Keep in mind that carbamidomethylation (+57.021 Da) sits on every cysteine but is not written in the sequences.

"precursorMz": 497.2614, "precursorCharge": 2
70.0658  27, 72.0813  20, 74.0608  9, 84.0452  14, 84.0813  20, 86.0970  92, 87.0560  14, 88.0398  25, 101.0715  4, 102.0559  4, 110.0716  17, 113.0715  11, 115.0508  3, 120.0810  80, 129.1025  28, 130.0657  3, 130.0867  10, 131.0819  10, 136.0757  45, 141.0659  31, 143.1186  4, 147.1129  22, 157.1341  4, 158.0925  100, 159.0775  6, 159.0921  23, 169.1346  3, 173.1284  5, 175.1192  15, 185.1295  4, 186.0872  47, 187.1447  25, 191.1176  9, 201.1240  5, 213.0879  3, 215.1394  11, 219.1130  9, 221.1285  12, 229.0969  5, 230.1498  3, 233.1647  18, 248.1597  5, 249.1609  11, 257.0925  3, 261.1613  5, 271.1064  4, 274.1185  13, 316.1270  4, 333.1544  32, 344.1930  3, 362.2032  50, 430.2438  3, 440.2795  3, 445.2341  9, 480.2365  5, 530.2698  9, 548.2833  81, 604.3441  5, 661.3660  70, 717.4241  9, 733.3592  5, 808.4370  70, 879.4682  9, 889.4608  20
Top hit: NAFLWGGTK
Probability correct: 99%
Competing matches: none in contention
Chemical formula: C47H68N12O12
Calculated mass: 992.5080 Da
Mass error: +0.3 ppm
Explained intensity: 71%
Backbone bonds with an ion: 7 of 8
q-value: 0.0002
Species: Sordaria macrospora
Measured neutral mass: 992.508 Da
Stretches of unproven order: none
Assigned peaks: 74.0608 = Imm-T, 84.0813 = Imm-K-NH3, 86.0970 = Imm-L/I, 87.0560 = a1, 115.0508 = internal GG, 120.0810 = Imm-F, 129.1025 = y1-H2O, 130.0867 = y1-NH3, 131.0819 = internal GT-CO, 141.0659 = internal GT-H2O, 147.1129 = y1, 158.0925 = a2, 159.0775 = internal GT, 159.0921 = Imm-W, 186.0872 = b2, 191.1176 = internal AF-CO, 219.1130 = internal AF, 230.1498 = y2-H2O, 233.1647 = internal FL-CO, 248.1597 = y2, 261.1613 = internal FL, 316.1270 = b3-NH3, 333.1544 = b3, 344.1930 = y4-H2O, 362.2032 = y4, 530.2698 = y5-H2O, 548.2833 = y5, 661.3660 = y6, 808.4370 = y7, 879.4682 = y8

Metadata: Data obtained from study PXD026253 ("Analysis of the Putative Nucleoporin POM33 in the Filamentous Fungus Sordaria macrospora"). Source species: Sordaria macrospora. Experimental condition: material: mycelium; medium: biomalt maize medium (BMM), liquid; time: 3 days growth; extract: anti-TagRFP-T pulldown, in-gel tryptic digest. Proteins were cut into peptides with trypsin. These spectra were measured on Q Exactive HF. The peak lists were processed by MaxQuant, which moves fragments of known charge to their 1+ m/z.